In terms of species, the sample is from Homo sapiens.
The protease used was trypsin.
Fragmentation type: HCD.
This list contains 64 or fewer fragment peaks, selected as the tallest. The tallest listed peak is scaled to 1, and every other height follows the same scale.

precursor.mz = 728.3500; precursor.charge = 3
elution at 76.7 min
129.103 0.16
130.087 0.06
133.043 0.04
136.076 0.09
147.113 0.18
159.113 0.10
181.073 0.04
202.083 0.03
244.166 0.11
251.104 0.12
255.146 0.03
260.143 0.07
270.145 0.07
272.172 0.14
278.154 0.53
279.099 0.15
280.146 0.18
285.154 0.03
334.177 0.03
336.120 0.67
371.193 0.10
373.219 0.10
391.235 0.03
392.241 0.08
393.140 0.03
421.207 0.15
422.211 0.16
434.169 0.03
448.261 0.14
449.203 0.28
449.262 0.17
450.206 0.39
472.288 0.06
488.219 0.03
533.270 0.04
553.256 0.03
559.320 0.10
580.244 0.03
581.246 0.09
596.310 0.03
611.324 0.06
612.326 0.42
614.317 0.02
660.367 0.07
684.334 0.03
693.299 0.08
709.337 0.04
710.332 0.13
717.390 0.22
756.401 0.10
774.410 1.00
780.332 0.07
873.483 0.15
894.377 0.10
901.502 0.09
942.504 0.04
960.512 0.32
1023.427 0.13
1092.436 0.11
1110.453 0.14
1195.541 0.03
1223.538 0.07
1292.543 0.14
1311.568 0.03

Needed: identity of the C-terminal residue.
Arginine, symbol R.

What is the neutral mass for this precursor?
Taking the proton mass 1.00728 off the m/z and then multiplying by 3 gives 2182.028 Da.

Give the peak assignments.
133.043,Imm-C(cam)
255.146,y2-NH3
272.172,y2
373.219,y3
472.288,y4
533.270,b5
559.320,y5
660.367,y6
693.299,b6
717.390,y7
756.401,y8-H2O
774.410,y8
780.332,b7
873.483,y9
894.377,b8
942.504,y10-H2O
960.512,y10
1023.427,b9
1092.436,b10-H2O
1110.453,b10
1195.541,a11
1223.538,b11
1292.543,b12-H2O

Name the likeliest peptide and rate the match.
RTSSTC[+57.0215]SNESLSVGGTSVTPR, 99%

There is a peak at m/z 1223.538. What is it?
The peak at m/z 1223.538 is assigned to b11, which represents the first 11 residues (RTSSTCSNESL), charge 1+.

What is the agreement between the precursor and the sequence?
Since the calculated m/z is 728.3501, the error works out to -0.1 ppm.

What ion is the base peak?
m/z 774.410 is identified as y8, representing the last 8 residues (GGTSVTPR), charge 1+.